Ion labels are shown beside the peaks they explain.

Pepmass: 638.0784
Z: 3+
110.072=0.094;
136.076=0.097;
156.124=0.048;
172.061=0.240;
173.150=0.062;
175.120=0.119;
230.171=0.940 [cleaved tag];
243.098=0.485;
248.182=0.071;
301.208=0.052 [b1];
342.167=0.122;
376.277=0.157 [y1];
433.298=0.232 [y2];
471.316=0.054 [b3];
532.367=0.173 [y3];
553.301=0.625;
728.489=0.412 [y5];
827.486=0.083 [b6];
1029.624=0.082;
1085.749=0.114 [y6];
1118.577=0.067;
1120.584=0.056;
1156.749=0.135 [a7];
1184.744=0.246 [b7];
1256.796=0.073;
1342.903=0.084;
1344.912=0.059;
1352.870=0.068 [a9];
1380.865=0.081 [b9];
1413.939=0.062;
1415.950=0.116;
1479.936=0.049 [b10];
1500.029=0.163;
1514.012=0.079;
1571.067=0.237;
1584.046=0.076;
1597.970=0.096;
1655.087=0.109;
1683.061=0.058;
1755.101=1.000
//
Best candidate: [TMT6plex]-AAVAGK[Succinyl]K[TMT6plex]PVVGK[TMT6plex], 90%
PTMs: a TMT 6/10/11-plex tag on the N-terminus, succinylation on K6, a TMT 6/10/11-plex tag on K7 and a TMT 6/10/11-plex tag on K12
Formula: C79[13C]12H157N18[15N]3O22
Theoretical neutral mass: 1911.2126 Da
Explained intensity: 39%
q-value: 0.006
Precursor neutral mass: 1911.213 Da
Order not fixed by the main ion series: A2-V3, A4-K6, P8-V9

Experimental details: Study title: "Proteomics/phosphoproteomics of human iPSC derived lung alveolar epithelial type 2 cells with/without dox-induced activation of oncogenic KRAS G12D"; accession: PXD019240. Sample species: Homo sapiens. Experimental condition: strain: iPSC line with NKX2-1 GFP and SFTPC tdTomato reporters; material: iPSC-derived alveolar epithelial type 2 cells; genotype: doxycycline-inducible KRAS G12D in AAVS1; extract: whole proteome; tmt mix: doxycycline vs vehicle. Proteins were digested with trypsin. Acquisition was done on Q Exactive HF-X. Multiply charged fragments may be listed at their singly charged m/z, since the data were charge-deconvoluted.